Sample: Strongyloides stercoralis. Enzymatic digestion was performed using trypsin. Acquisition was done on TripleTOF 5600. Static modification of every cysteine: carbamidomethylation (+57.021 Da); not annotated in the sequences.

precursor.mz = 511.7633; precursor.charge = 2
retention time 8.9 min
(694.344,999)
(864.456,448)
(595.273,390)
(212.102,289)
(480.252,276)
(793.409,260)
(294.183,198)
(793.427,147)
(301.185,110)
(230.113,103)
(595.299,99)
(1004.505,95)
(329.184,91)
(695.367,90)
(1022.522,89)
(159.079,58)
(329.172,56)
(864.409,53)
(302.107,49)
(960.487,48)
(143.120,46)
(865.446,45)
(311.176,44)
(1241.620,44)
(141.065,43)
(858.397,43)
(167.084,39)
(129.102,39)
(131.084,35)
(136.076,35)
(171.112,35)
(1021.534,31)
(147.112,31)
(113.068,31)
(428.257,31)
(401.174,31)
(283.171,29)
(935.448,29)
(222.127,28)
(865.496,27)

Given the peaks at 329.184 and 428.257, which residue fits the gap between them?
The spacing of 99.073 matches valine (V), whose residue mass is 99.068.

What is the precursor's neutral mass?
Multiplying (m/z − 1.00728) by 2 gives a neutral mass of 1021.512 Da.

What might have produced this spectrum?
GTAVVDGEFK 99%

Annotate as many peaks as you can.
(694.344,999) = y6
(864.456,448) = y8
(595.273,390) = y5
(212.102,289) = b3-H2O
(480.252,276) = y4
(793.409,260) = y7
(294.183,198) = y2
(793.427,147) = ?
(301.185,110) = ?
(230.113,103) = b3
(595.299,99) = ?
(1004.505,95) = ?
(329.184,91) = b4
(695.367,90) = ?
(1022.522,89) = prec
(159.079,58) = b2
(329.172,56) = ?
(864.409,53) = ?
(302.107,49) = ?
(960.487,48) = ?
(143.120,46) = ?
(865.446,45) = ?
(311.176,44) = b4-H2O
(1241.620,44) = ?
(141.065,43) = b2-H2O
(858.397,43) = b9-H2O
(167.084,39) = ?
(129.102,39) = y1-H2O
(131.084,35) = a2
(136.076,35) = ?
(171.112,35) = ?
(1021.534,31) = ?
(147.112,31) = y1
(113.068,31) = ?
(428.257,31) = b5
(401.174,31) = ?
(283.171,29) = ?
(935.448,29) = ?
(222.127,28) = ?
(865.496,27) = ?

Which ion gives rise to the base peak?
What appears at m/z 694.344 is y6, namely the last 6 residues (VDGEFK), charge 1+.